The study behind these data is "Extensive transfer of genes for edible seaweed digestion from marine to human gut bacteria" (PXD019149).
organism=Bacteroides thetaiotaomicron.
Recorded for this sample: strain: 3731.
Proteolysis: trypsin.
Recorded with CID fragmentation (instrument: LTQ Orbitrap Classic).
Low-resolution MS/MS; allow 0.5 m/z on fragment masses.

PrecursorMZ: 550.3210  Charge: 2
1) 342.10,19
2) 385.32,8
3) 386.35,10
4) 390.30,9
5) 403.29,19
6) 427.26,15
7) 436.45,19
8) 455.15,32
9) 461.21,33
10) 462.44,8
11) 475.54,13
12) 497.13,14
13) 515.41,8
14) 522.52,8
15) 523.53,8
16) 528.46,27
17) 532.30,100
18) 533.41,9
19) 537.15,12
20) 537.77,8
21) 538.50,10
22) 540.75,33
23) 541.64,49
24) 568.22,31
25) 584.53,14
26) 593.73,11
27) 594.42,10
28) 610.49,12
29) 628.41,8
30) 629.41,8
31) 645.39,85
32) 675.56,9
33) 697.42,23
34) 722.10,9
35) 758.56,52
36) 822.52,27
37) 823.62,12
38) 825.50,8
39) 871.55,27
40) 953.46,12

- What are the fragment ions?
  403.29 is y3+ +QQK, 532.30 is y4+ +E, 645.39 is y5+ +L, 758.56 is y6+ +L, 871.55 is y7+ +I, 436.45 is y7++, 342.10 is b3+ +LDI, 455.15 is b4+ +L, 568.22 is b5+ +L, 697.42 is b6+ +E, 825.50 is b7+ +Q, 953.46 is b8+ +Q, 385.32 is y3-H2O+, 515.41 is y4-NH3+, 628.41 is y5-NH3+, 541.64 is parent-H2O++, 533.41 is y4+ isotope

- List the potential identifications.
  LDILLEQQK (0.99)

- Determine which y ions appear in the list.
  y3, y4, y5, y6 and y7.

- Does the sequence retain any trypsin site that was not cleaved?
  No.

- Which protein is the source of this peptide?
  DUF4254 domain-containing protein (DW011_21330, A0A139KS26), residues 151 to 159.